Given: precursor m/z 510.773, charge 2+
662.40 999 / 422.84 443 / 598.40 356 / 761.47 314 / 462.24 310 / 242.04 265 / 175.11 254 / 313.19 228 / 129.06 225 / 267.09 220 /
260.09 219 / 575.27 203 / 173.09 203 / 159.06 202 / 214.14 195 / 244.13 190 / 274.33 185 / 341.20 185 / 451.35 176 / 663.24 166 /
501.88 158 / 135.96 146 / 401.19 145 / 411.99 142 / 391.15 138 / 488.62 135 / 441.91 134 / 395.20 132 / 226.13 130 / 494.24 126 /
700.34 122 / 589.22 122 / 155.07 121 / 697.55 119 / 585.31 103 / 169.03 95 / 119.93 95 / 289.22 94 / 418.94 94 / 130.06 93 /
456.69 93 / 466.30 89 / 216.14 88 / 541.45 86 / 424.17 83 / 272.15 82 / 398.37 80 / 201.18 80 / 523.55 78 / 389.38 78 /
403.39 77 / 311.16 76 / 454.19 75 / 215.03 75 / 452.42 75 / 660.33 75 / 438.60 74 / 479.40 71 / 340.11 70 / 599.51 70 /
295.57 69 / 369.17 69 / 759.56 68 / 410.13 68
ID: TGTVSLAM(ox)PK
Conf.: 0.99
Modified residues: oxidation on M8; Formula: C43H77N11O15S; Cleavages seen: 7 of 9; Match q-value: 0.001; Protein match: 50S ribosomal protein L24 (rplX, A0ABU5LVU4); Protein positions: 23-32; Precursor neutral mass: 1019.531 Da; Stretches of unproven order: T1-G2, P9-K10
Assigned peaks: [(129.06, "y(1)-H2O+"), (159.06, "b(2)+"), (226.13, "y(2)-H2O+"), (242.04, "b(3)-H2O+"), (244.13, "y(2)+"), (260.09, "b(3)+"), (341.20, "b(4)-H2O+"), (391.15, "y(3)+"), (422.84, "y(8)-H2O++"), (462.24, "y(4)+"), (501.88, "prec-H2O++"), (575.27, "y(5)+"), (662.40, "y(6)+"), (663.24, "y(6)+ 13C"), (761.47, "y(7)+")]

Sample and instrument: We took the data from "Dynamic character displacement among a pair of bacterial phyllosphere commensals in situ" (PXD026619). Organisms in this study: Rhizobium sp. Leaf68 and Sphingomonas sp. Leaf257. Proteins were subjected to digestion with trypsin. Which instrument and fragmentation? Orbitrap Fusion and HCD. Fragment tolerance: 0.5 m/z.